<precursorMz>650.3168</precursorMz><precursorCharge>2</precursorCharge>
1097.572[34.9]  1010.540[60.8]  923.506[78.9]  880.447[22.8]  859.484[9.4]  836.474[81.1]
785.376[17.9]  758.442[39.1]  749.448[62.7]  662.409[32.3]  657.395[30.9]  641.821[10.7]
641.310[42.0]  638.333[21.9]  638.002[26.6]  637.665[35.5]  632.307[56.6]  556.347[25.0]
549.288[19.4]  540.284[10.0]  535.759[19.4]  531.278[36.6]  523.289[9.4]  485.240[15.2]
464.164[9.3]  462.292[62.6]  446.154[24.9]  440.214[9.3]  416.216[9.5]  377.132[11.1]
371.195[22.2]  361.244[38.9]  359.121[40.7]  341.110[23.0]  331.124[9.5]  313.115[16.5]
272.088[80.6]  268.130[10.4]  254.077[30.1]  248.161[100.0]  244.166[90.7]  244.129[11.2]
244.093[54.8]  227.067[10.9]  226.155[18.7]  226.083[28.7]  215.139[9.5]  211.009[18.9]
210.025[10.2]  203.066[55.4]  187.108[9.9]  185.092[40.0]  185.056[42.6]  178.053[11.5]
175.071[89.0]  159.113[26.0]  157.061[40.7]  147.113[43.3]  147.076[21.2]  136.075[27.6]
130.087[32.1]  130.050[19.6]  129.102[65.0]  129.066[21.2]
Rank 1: DSSSSSSSITITK
P(correct): 99%
Modified residues: none
Theoretical neutral mass: 1298.6202 Da
Backbone bonds with an ion: 10 of 12
Source protein: Pleckstrin domain-containing protein (gxcX, Q86HN1)
Location: 679-691
Stretches of unproven order: D1-S2, S8-I9
Fragment ions: 248.16 [y2]; 175.07 [a2]; 836.47 [y8]; 272.09 [b3-H2O]; 923.51 [y9]; 129.10 [y1-H2O]; 749.45 [y7]; 462.29 [y4]; 1010.54 [y10]; 203.07 [b2]; 147.11 [y1]; 185.06 [b2-H2O]; 641.31 [precursor-H2O++]; 359.12 [b4-H2O]; 361.24 [y3]; 1097.57 [y11]; 662.41 [y6]; 130.09 [y1-NH3]; 446.15 [b5-H2O]; 549.29 [y11++]; 377.13 [b4]; 540.28 [y11-H2O++]; 215.14 [internal-IT]; 464.16 [b5]
Further peaks fit a co-eluting peptide: KDQNPTTTTTTTTAAAVPK/3 at m/z 649.67, with 244.13 [b2]; 244.17 [y2]; 556.35 [y6]; 657.40 [y7]; 758.44 [y8]; 785.38 [b7]

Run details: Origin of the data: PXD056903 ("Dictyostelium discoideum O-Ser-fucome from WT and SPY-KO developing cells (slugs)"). organism=Dictyostelium discoideum. Sample details: strain: AX3; genotype: wild type; treatment: immunoprecipitation with anti-O-Ser-fucose antibody; extract: anti-FOS immunoprecipitate. The protease used was trypsin. The measurements used Q Exactive Plus as the mass spectrometer and HCD for fragmentation.